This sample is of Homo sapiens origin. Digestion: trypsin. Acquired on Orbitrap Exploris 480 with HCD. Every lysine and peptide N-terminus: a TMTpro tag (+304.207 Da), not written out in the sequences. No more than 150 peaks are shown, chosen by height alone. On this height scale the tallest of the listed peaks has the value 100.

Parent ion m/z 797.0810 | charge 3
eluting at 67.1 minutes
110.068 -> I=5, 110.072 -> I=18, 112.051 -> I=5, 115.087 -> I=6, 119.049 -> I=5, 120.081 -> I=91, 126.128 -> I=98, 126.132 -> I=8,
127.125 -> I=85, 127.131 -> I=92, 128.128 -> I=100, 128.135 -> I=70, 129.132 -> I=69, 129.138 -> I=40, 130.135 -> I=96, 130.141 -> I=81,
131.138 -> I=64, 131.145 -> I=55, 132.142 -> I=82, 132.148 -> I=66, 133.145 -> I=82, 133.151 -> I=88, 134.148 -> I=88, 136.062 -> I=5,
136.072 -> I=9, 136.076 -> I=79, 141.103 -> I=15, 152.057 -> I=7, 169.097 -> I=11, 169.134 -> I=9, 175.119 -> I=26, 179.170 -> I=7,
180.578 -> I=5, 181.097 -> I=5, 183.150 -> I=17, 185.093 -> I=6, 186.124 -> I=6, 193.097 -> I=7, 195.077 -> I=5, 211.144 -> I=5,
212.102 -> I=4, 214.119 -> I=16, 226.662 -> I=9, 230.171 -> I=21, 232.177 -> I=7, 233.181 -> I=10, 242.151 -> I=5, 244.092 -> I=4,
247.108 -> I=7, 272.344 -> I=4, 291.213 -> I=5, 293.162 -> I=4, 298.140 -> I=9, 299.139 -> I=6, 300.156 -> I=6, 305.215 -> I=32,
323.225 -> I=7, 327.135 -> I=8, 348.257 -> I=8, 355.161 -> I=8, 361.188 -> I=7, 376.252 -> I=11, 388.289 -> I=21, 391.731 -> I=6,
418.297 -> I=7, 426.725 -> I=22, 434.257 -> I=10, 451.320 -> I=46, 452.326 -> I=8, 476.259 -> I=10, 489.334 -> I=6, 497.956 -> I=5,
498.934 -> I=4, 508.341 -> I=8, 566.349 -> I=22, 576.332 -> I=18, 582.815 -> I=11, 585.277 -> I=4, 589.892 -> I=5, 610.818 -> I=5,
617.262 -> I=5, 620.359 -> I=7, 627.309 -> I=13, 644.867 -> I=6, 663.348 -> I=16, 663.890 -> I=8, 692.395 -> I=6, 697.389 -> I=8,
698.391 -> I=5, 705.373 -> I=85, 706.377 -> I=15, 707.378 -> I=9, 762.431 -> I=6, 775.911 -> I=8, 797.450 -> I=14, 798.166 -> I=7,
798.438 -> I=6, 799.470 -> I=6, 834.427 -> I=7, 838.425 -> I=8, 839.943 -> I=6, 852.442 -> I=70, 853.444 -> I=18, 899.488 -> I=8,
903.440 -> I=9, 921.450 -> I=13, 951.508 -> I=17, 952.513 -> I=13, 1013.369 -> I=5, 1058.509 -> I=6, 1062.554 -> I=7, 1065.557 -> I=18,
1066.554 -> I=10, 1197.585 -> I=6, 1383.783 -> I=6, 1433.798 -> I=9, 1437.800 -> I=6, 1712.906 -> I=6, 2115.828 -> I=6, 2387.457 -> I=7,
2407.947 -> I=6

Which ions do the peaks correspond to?
| m/z | ion |
|---|---|
| 451.320 | y1+ +K |
| 566.349 | y2+ +D |
| 697.389 | y3+ +M |
| 899.488 | y5+ +TT |
| 1062.554 | y6+ +Y |
| 376.252 | b1+ +A |
| 576.332 | b3+ +AE |
| 705.373 | b4+ +E |
| 852.442 | b5+ +F |
| 951.508 | b6+ +V |
| 1065.557 | b7+ +N |
| 834.427 | b5-H2O+ |
| 348.257 | a1+ |
| 186.124 | VN-CO internal |
| 214.119 | VN internal |
| 299.139 | YY-CO internal |
| 327.135 | YY internal |
| 361.188 | FVN internal |
| 120.081 | F immonium |
| 136.076 | Y immonium |
| 305.215 | intact tag |
| 126.128 | reporter ion |
| 126.132 | reporter ion |
| 127.125 | reporter ion |
| 127.131 | reporter ion |
| 128.128 | reporter ion |
| 128.135 | reporter ion |
| 129.132 | reporter ion |
| 129.138 | reporter ion |
| 130.135 | reporter ion |
| 130.141 | reporter ion |
| 131.138 | reporter ion |
| 131.145 | reporter ion |
| 132.142 | reporter ion |
| 132.148 | reporter ion |
| 133.145 | reporter ion |
| 133.151 | reporter ion |
| 134.148 | reporter ion |
| 452.326 | y1+ iso1 |
| 698.391 | y3+ iso1 |
| 706.377 | b4+ iso1 |
| 707.378 | b4+ iso2 |
| 853.444 | b5+ iso1 |
| 952.513 | b6+ iso1 |
| 1066.554 | b7+ iso1 |

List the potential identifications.
  AAEEFVNVYYTTMDK: 0.99

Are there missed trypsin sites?
No missed sites.

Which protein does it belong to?
NTF2-related export protein 1 (NXT1, Q9UKK6), residues 16 to 30.

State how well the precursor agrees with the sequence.
Taking 797.0796 as the calculated m/z, the error equals +1.8 ppm.

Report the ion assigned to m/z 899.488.
The peak at m/z 899.488 comes from y5+, that is, the last 5 residues (TTMDK), charge 1+.